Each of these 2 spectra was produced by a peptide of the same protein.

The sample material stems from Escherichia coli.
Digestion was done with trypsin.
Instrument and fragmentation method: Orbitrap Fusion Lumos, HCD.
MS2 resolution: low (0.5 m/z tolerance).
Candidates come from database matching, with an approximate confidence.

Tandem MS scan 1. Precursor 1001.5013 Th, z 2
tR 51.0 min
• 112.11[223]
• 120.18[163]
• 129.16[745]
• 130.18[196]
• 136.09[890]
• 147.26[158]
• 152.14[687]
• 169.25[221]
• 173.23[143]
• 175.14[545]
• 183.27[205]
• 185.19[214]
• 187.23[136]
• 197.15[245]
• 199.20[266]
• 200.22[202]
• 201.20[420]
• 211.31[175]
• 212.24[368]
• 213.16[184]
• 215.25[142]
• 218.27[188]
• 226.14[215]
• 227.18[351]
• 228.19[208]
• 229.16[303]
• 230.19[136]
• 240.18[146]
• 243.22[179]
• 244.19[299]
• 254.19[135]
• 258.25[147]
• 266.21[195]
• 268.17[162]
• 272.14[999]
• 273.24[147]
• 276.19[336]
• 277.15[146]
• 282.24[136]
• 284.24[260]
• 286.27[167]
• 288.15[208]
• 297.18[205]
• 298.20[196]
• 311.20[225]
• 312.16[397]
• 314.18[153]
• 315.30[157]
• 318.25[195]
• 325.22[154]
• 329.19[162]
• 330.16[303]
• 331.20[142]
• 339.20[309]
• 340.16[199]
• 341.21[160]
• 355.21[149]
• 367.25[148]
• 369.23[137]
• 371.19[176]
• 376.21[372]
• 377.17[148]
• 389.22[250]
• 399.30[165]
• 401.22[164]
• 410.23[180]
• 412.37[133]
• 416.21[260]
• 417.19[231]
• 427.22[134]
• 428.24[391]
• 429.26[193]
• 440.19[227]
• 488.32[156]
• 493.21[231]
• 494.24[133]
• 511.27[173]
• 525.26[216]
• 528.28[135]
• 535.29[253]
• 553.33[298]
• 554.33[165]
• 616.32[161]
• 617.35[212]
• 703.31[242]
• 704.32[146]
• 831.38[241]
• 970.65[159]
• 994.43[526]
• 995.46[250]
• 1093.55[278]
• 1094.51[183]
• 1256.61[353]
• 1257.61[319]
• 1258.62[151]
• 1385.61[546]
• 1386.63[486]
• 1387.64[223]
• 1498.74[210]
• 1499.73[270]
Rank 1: DLM[Oxidation]KIEYVYQSAEQLR
Match confidence: 0.99
Peaks accounted for:
Y immonium	136.09
y1	175.14
a2	201.20
b2	229.16
y2	288.15
b3	376.21
y3	416.21
y4-NH3	528.28
y5	616.32
b5	617.35
y6	703.31
y6 M+1	704.32
y7	831.38
y8	994.43
y8 M+1	995.46
y9	1093.55
y9 M+1	1094.51
y10	1256.61
y10 M+1	1257.61
y11	1385.61
y12	1498.74

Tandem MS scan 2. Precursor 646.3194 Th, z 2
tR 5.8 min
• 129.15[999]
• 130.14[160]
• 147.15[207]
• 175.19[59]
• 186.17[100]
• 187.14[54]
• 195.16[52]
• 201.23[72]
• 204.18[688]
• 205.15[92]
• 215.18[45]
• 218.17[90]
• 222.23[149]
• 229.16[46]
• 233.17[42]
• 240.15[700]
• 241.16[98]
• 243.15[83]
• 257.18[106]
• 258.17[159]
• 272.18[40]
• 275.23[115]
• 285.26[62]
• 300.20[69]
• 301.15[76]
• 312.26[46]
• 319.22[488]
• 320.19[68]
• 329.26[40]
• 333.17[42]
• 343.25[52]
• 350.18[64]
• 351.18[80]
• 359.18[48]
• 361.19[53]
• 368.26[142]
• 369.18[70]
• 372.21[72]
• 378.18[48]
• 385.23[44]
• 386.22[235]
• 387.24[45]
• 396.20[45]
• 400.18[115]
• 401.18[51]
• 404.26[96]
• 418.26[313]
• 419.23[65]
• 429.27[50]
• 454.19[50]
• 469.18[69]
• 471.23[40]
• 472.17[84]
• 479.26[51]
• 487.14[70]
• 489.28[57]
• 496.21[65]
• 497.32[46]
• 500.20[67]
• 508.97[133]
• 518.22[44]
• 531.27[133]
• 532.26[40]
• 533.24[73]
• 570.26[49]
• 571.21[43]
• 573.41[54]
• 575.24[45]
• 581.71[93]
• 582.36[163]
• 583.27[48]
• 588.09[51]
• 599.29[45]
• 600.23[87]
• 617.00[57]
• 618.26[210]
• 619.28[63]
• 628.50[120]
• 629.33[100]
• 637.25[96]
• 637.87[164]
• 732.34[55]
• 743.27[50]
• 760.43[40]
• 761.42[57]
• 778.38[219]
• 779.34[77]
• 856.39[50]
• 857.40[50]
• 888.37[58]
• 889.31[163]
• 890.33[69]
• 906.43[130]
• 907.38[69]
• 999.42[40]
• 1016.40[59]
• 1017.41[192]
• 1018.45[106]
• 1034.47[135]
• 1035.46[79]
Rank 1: EKQQC[Carbamidomethyl]SLVDGK
Match confidence: 0.99
Peaks accounted for:
y1-H2O	129.15
y1	147.15
y2-H2O	186.17
y2	204.18
b2-H2O	240.15
y5-H2O++	257.18
b2	258.17
y3	319.22
b3-H2O	368.26
b3	386.22
b3 M+1	387.24
y4-H2O	400.18
y4	418.26
y4 M+1	419.23
b4-H2O	496.21
y5	531.27
y5 M+1	532.26
y6	618.26
y6 M+1	619.28
precursor-H2O++	637.25
b6-H2O	743.27
y7-H2O	760.43
y7	778.38
y7 M+1	779.34
b7-H2O	856.39
b7-NH3	857.40
y8-H2O	888.37
y8	906.43
y8 M+1	907.38
y9	1034.47
y9 M+1	1035.46

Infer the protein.
Glucose-1-phosphatase (agp, P19926).

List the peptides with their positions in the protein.
EKQQCSLVDGK (198-208), DLMKIEYVYQSAEQLR (355-370).

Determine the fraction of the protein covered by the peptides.
The peptides cover 27 of the 413 residues, i.e. 7%.